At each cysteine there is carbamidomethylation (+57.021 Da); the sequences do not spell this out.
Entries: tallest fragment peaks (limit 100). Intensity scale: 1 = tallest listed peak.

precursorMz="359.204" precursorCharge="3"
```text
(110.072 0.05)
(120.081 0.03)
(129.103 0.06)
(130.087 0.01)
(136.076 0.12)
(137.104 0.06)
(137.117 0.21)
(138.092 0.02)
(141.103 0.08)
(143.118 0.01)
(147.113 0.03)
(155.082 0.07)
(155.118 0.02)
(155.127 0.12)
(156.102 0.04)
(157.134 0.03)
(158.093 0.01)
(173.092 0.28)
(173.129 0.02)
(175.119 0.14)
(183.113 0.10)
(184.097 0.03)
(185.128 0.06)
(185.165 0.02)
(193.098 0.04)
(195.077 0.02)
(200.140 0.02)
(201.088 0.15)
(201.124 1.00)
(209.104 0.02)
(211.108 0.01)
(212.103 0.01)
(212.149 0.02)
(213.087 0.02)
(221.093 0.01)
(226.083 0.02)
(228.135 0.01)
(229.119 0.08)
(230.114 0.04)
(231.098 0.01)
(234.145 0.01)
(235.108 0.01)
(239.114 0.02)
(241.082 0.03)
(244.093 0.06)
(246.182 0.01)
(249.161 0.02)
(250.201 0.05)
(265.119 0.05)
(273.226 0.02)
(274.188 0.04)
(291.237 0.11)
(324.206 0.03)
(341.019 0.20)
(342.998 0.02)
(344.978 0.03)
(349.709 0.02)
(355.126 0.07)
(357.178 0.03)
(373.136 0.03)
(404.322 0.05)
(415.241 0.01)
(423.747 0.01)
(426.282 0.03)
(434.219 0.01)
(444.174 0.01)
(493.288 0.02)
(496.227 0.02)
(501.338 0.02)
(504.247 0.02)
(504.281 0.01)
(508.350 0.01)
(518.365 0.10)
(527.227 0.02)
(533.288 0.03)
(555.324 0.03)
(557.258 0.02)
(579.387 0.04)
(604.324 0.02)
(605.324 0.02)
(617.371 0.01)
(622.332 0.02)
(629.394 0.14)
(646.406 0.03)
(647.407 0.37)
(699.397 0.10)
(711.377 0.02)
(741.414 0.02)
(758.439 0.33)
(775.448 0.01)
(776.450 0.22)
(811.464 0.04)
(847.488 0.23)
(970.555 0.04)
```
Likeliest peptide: DLAEENLK[Label:13C(6)15N(2)]K[Label:13C(6)15N(2)] 0.99
Mods: a heavy SILAC label on K8 and a heavy SILAC label on K9
Monoisotopic mass: 1074.5892 Da
Bonds covered: 7 of 8
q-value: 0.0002
Protein match: Inositol 1,4,5-triphosphate receptor associated 2 (IRAG2, Q12912)
Residues: 240-248
Taxon: Homo sapiens
Precursor neutral mass: 1074.590 Da
Residues whose order the peaks leave open: D1-L2
Peaks accounted for: {"a2": 201.12, "y5": 647.41, "y6-H2O": 758.44, "int. AE-CO": 173.09, "y7": 847.49, "y6": 776.45, "y1-H2O": 137.12, "int. AE": 201.09, "y5-H2O": 629.39, "y1": 155.13, "y2": 291.24, "y4": 518.37, "b2": 229.12, "int. EEN-H2O": 355.13, "int. EN": 244.09, "int. LA": 185.13, "y3": 404.32, "int. LK[Label:13C(6)15N(2)]": 250.20, "int. LA-CO": 157.13, "int. EEN": 373.14, "int. ENL": 357.18, "y5²⁺": 324.21, "y2-H2O": 273.23, "int. EN-H2O": 226.08, "y4-NH3": 501.34, "int. NL-CO": 200.14, "int. ENLK[Label:13C(6)15N(2)]": 493.29, "int. NL": 228.14, "int. AEEN": 444.17, "b2-H2O": 211.11, "y7-H2O²⁺": 415.24}

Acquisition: Source organism: Homo sapiens. Sample conditions: strain: Jurkat T cells with heavy-labelled Raji B cells; material: PD-1-OST affinity-purified complexes from cell lysate; extract: Strep-Tactin affinity purification. Digestion protease: trypsin. Which instrument? Orbitrap Fusion Lumos. Note that fragments of known charge are reported as if singly charged.